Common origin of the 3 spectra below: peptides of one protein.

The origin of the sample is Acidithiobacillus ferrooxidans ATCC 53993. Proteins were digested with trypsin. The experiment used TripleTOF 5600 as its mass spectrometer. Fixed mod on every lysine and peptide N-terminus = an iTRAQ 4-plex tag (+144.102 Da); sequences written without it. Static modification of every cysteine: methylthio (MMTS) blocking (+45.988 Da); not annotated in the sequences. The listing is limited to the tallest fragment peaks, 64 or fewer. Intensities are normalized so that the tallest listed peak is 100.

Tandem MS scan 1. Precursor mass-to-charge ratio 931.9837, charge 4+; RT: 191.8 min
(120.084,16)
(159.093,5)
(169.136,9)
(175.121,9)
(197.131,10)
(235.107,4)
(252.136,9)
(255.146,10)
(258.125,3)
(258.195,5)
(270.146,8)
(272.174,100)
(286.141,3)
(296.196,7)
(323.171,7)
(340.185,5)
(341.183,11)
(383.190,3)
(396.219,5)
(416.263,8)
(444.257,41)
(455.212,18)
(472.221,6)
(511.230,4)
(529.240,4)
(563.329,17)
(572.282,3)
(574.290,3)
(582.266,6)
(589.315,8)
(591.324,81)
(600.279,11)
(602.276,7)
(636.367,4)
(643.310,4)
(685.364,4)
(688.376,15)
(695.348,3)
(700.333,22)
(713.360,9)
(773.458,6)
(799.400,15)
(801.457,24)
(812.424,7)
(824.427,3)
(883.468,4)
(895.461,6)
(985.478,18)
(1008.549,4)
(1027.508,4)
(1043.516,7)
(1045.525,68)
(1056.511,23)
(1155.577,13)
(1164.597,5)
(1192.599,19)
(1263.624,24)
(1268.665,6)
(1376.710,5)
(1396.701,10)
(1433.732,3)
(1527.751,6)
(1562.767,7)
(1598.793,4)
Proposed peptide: LGEFPLEDFALGEPVVPATAMGALVAWVGQQDPR (confidence 99%)
Annotation: 159.093: W immonium; 175.121: y1; 255.146: y2-NH3; 258.195: b1; 272.174: y2; 296.196: int(PVV); 340.185: int(PLE); 383.190: int(GEPV); 416.263: a3; 444.257: b3; 455.212: int(PLED); 472.221: int(PATAM); 529.240: int(PATAMG); 563.329: a4; 591.324: b4; 602.276: int(PLEDF); 643.310: y5; 688.376: b5; 700.333: y6; 773.458: a6; 799.400: y7; 801.457: b6; 985.478: y8; 1027.508: b8-H2O; 1045.525: b8; 1056.511: y9; 1155.577: y10; 1164.597: a9; 1192.599: b9; 1263.624: b10; 1268.665: y11; 1376.710: b11; 1396.701: y13; 1433.732: b12; 1527.751: y14; 1562.767: b13; 1598.793: y15

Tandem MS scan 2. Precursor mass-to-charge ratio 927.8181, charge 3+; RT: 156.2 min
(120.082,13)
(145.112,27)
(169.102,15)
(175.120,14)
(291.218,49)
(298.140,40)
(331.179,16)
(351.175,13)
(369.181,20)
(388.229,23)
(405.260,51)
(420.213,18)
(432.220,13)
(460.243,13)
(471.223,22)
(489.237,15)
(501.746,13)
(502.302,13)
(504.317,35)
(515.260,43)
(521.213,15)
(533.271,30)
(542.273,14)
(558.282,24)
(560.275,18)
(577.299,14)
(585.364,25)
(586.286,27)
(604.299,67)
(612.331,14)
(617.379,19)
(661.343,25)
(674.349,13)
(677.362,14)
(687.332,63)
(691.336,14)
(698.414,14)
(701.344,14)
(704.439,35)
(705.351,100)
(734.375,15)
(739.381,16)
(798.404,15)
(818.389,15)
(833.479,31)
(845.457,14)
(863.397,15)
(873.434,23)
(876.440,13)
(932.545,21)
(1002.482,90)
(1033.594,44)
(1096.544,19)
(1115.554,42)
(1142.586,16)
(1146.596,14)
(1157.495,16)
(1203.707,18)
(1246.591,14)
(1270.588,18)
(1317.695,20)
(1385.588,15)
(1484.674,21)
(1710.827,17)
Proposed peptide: GETTATPAELMAFNGITVESIVNK (confidence 99%)
Annotation: 120.082: F immonium; 291.218: y1; 298.140: int(PAE); 331.179: b2; 388.229: y2-NH3; 405.260: y2; 432.220: b3; 504.317: y3; 515.260: b4-H2O; 533.271: b4; 586.286: b5-H2O; 604.299: b5; 687.332: b6-H2O; 704.439: y5; 705.351: b6; 833.479: y6; 873.434: b8; 932.545: y7; 1002.482: b9; 1033.594: y8; 1115.554: b10; 1203.707: y10; 1246.591: b11

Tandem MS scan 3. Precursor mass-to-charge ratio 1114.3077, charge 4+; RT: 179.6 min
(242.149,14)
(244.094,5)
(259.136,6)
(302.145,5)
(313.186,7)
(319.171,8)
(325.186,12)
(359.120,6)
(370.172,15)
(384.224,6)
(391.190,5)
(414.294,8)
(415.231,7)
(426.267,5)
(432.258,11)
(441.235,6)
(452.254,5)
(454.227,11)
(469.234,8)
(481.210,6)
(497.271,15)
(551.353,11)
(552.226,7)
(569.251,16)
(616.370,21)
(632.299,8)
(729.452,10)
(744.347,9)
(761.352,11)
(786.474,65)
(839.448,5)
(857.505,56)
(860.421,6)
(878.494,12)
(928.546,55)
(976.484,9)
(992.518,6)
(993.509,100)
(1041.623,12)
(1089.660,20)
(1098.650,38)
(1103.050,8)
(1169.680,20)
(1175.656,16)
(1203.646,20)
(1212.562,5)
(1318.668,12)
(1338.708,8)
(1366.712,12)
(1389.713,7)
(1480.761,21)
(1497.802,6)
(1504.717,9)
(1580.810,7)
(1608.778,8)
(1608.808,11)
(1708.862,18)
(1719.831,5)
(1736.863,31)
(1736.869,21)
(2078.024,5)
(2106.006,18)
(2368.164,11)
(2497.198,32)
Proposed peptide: IRHPTEDPLYNQQPSGQVYEPLNEDACAGLAAGLALLGSR (confidence 99%)
Annotation: 242.149: int(AGL); 302.145: y3-NH3; 313.186: int(AGLA); 319.171: y3; 325.186: int(PLN); 391.190: int(LYN); 414.294: b2; 415.231: y4-NH3; 432.258: y4; 454.227: int(EPLN); 469.234: int(PSGQV); 497.271: b7++; 551.353: b3; 569.251: int(PLNED); 616.370: y6; 632.299: int(PSGQVY); 729.452: y7; 786.474: y8; 857.505: y9; 860.421: b13-NH3++; 878.494: b6; 928.546: y10; 976.484: b7-NH3; 993.509: b7; 1041.623: y11; 1098.650: y12; 1103.050: b18++; 1169.680: y13; 1175.656: a9; 1203.646: b9; 1318.668: y14; 1338.708: a10; 1366.712: b10; 1389.713: y15; 1480.761: b11; 1504.717: y16; 1580.810: a12; 1608.808: b12; 1708.862: a13; 1719.831: b13-NH3; 1736.869: b13; 2078.024: a17; 2106.006: b17; 2368.164: b19; 2497.198: b20

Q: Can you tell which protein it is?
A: Phosphoketolase (DN052_07850, A0A2W1K3I8).

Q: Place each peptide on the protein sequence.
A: LGEFPLEDFALGEPVVPATAMGALVAWVGQQDPR (376-409), IRHPTEDPLYNQQPSGQVYEPLNEDACAGLAAGLALLGSR (432-471), GETTATPAELMAFNGITVESIVNK (709-732).

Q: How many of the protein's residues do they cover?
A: 13% coverage, from 98 of 739 residues.